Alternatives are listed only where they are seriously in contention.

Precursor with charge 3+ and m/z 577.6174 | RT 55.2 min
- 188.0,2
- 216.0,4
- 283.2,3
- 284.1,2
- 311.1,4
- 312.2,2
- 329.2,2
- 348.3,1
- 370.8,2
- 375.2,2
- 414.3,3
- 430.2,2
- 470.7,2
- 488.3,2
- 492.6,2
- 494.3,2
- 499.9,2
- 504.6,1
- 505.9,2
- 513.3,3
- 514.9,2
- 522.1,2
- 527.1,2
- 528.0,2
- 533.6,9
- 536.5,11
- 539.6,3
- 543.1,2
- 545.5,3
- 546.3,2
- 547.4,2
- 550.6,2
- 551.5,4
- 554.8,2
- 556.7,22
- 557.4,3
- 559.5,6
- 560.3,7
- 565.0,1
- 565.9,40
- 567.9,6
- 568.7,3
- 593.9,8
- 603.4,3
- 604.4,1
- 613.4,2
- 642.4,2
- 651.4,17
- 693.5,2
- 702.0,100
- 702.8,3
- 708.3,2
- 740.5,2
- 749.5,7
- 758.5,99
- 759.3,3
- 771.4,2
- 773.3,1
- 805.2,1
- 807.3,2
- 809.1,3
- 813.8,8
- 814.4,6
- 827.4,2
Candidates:
  NTLTDDMLSHDITVR: firm
Chemical formula: C71H119N21O27S
Precursor error: -0.1 ppm
Bonds covered: 9 of 14
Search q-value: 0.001
Ions assigned: 216.0 (b2), 311.1 (b3-H2O), 414.3 (y7 2+), 470.7 (y8 2+), 533.6 (y14-H2O 3+), 536.5 (y9 2+), 556.7 (b10-NH3 2+), 593.9 (y10 2+), 603.4 (y5), 604.4 (y5 M+1), 651.4 (y11 2+), 702.0 (y12 2+), 758.5 (y13 2+), 809.1 (y14 2+)

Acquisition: Proteolysis was carried out with trypsin. Fragmentation: CID; instrument: LTQ Orbitrap Velos. Fragment masses are of low resolution, good to about 0.5 m/z.